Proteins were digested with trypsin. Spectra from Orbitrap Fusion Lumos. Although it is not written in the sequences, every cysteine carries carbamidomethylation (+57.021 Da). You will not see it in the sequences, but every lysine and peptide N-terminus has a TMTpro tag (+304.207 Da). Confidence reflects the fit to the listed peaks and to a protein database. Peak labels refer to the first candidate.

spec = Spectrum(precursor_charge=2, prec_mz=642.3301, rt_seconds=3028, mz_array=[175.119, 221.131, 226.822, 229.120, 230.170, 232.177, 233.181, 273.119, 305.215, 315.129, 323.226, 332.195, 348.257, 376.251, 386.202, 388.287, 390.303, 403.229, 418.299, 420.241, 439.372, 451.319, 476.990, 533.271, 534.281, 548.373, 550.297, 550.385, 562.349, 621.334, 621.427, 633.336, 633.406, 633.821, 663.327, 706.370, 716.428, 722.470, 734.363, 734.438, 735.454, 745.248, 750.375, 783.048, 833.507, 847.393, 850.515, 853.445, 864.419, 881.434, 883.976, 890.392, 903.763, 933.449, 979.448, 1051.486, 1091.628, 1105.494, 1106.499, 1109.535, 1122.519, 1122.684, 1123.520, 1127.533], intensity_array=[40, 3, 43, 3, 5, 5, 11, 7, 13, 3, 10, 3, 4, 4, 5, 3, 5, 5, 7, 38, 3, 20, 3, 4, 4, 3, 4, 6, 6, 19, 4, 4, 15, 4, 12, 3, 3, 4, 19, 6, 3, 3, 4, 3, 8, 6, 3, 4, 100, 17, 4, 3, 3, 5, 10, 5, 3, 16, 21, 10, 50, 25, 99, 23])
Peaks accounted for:
175.12 → y1
403.23 → y3
550.30 → y4
621.33 → y5
750.38 → y6
864.42 → y7
420.24 → b1
534.28 → b2
663.33 → b3
734.36 → b4
881.43 → b5
1109.54 → b7
273.12 → y2-NH3
386.20 → y3-NH3
533.27 → y4-NH3
847.39 → y7-NH3
706.37 → a4
633.82 → parent-NH3^2
315.13 → internal NEA
332.20 → internal AFL
305.22 → intact tag
Proposed sequence: N[Deamidated]NEAFLDR (firm, 99%)
Chemical formula: C49[13C]7H87N13[15N]2O19
Calculated mass: 1282.6478 Da
Observed mass: 1282.646 Da
Stretches of unproven order: L6-D7